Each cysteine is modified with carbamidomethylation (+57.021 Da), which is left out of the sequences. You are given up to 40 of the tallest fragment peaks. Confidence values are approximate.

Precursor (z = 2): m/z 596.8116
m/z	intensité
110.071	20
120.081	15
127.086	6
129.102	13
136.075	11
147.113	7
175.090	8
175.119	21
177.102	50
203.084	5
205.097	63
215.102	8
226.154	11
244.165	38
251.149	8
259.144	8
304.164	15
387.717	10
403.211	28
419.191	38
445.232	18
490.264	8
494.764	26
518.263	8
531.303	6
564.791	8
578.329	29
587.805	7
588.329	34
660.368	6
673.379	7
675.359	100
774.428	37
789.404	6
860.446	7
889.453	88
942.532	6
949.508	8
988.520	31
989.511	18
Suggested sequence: GFVDVSGKPMR
Certainty: 99%
PTMs: none; Error: +1.4 ppm; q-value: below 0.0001; Observed mass: 1191.609 Da
Labelled peaks:
mz,ion
175.12,y1
403.21,y3
531.30,y4
588.33,y5
675.36,y6
774.43,y7
387.72,y7++
889.45,y8
445.23,y8++
988.52,y9
494.76,y9++
205.10,b2
304.16,b3
419.19,b4
518.26,b5
177.10,a2
490.26,a5
587.81,precursor-H2O++
215.10,internal-VD
226.15,internal-KP
120.08,imm F

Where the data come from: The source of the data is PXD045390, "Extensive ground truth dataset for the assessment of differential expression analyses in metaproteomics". The enzyme used for digestion was trypsin. Tandem mass spectra were obtained on Orbitrap Exploris 480 by means of HCD fragmentation.